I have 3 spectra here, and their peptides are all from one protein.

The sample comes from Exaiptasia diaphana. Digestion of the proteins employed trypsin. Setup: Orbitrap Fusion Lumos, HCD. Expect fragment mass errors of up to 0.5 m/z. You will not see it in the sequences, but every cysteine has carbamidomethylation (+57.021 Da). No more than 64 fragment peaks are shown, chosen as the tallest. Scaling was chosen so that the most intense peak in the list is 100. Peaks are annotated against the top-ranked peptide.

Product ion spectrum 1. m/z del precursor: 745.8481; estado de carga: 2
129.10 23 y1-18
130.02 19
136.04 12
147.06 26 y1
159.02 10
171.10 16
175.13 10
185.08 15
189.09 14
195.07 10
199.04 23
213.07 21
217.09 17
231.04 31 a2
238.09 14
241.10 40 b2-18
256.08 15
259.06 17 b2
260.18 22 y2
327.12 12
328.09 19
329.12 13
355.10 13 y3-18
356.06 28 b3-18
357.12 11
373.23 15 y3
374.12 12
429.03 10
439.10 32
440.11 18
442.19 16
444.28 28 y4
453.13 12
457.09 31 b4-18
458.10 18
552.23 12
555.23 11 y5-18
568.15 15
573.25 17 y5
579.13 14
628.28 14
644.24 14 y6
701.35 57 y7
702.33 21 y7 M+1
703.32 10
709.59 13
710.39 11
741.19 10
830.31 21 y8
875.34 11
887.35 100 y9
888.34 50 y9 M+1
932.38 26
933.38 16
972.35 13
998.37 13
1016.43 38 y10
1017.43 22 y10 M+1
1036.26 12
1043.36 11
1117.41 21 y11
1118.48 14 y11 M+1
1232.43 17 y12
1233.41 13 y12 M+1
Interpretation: EEDTEGEGAEALIK 99%

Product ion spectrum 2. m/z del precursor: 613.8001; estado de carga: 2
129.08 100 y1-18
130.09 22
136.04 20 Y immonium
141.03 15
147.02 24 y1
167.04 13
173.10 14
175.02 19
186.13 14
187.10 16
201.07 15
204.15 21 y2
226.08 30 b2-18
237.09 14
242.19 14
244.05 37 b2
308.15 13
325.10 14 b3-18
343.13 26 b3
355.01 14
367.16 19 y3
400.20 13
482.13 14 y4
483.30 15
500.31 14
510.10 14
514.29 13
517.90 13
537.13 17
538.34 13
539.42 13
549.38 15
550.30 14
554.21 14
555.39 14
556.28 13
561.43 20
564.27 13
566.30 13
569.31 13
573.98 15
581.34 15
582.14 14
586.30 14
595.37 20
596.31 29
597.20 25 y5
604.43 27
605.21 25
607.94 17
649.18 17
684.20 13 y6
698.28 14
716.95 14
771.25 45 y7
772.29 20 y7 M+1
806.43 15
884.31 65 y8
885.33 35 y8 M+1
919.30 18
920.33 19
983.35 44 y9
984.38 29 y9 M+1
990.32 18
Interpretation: DKVLSSDDYGK 99%

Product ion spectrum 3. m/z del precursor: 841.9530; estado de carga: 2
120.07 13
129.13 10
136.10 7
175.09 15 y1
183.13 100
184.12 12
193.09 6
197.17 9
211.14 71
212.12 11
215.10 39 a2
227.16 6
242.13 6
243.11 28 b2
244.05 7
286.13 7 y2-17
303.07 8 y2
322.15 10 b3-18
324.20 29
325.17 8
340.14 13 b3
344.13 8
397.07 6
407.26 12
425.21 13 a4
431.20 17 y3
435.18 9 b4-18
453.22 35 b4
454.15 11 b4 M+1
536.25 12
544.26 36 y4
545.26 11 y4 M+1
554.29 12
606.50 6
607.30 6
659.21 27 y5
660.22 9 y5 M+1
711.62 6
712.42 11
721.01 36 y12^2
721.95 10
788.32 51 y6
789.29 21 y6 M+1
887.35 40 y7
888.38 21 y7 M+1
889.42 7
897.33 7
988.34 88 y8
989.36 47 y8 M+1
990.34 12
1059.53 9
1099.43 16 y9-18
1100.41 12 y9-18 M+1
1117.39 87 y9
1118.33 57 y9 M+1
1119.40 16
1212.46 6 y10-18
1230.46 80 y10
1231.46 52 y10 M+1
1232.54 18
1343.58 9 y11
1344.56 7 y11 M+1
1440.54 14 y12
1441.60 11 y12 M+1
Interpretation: EIPILETVEDIQQR 99%

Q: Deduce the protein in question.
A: Spectrin alpha chain (A0A913XIN2).